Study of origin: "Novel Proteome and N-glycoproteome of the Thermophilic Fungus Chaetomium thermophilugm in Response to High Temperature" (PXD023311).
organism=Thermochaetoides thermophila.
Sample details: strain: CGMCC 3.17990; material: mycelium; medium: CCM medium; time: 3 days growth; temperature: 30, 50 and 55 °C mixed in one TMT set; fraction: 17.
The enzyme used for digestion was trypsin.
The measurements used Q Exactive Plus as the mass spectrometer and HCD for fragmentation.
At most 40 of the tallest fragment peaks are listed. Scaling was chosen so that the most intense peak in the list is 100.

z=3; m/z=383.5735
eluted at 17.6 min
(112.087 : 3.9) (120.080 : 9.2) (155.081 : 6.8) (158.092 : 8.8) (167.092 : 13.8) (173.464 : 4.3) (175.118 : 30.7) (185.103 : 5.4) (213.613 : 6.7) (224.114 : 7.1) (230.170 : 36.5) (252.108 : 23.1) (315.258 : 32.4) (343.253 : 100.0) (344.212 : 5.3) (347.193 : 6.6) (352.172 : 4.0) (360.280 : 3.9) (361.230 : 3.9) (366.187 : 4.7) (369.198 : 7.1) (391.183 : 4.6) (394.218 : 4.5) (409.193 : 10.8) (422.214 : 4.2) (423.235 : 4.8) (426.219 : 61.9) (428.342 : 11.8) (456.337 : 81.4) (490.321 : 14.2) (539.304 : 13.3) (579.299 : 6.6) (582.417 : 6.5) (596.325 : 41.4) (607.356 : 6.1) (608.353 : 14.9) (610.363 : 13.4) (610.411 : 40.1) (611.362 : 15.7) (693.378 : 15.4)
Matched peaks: y1+ +R 175.118; y2+ +H(+57.02) 369.198; y2++ 185.103; y3+ +G 426.219; y3++ 213.613; y4+ +I 539.304; y5+ +G 596.325; y6+ +P 693.378; y6++ 347.193; b1+ +(+229.16)-L 343.253; b2+ +I 456.337; b4+ +PG 610.411; y1-NH3+ 158.092; y2-NH3+ 352.172; y3-NH3+ 409.193; y5-NH3+ 579.299; a1+ 315.258; a2+ 428.342; a4+ 582.417; internal PG 155.081; internal GH(+57.02)-CO 224.114; internal GH(+57.02) 252.108; internal GIGH(+57.02) 422.214; Imm-R-NH3 112.087; tag ion 230.170
Putative peptide: (+229.16)-LIPGIGH(+57.02)R [0.90]
Mods: a TMT 6/10/11-plex tag on the N-terminus and carbamidomethylation on H7 | Molecular formula: C49[13C]4H90N15[15N]O12 | Intensity explained: 82% | Protein match: ATP citrate synthase (CTHT_0015950, G0S246) | Measured neutral mass: 1147.699 Da | Residues whose order the peaks leave open: none